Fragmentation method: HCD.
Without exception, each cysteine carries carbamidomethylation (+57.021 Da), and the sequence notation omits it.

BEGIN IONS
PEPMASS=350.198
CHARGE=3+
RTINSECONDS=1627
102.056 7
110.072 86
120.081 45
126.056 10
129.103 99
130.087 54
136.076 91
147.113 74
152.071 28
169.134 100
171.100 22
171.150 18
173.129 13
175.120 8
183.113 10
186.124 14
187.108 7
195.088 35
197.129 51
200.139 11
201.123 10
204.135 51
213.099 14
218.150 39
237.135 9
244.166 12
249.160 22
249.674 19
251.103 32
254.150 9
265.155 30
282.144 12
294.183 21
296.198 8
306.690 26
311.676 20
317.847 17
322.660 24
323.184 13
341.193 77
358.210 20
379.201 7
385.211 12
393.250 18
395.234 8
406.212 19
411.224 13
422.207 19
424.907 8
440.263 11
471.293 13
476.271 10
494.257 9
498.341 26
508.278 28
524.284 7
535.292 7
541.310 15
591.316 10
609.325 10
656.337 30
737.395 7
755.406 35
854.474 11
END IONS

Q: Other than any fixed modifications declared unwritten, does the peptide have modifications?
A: Modifications to report: none.

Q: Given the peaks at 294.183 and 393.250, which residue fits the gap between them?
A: The difference is 99.067, which corresponds to valine (V), residue mass 99.068.

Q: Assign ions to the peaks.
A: 147.113 [y1 +K], 204.135 [y2 +G], 341.193 [y3 +H], 171.100 [y3^2], 440.263 [y4 +V], 541.310 [y5 +T], 656.337 [y6 +D], 755.406 [y7 +V], 854.474 [y8 +V], 476.271 [y9^2 +P], 317.847 [y9^3], 294.183 [b3 +PPV], 393.250 [b4 +V], 508.278 [b5 +D], 609.325 [b6 +T], 129.103 [y1-H2O], 130.087 [y1-NH3], 186.124 [y2-H2O], 187.108 [y2-NH3], 323.184 [y3-H2O], 524.284 [y5-NH3], 737.395 [y7-H2O], 591.316 [b6-H2O], 296.198 [internal-PVV], 411.224 [internal-PVVD], 110.072 [immonium H]

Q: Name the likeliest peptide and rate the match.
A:
#1 PPVVDTVHGK (0.99)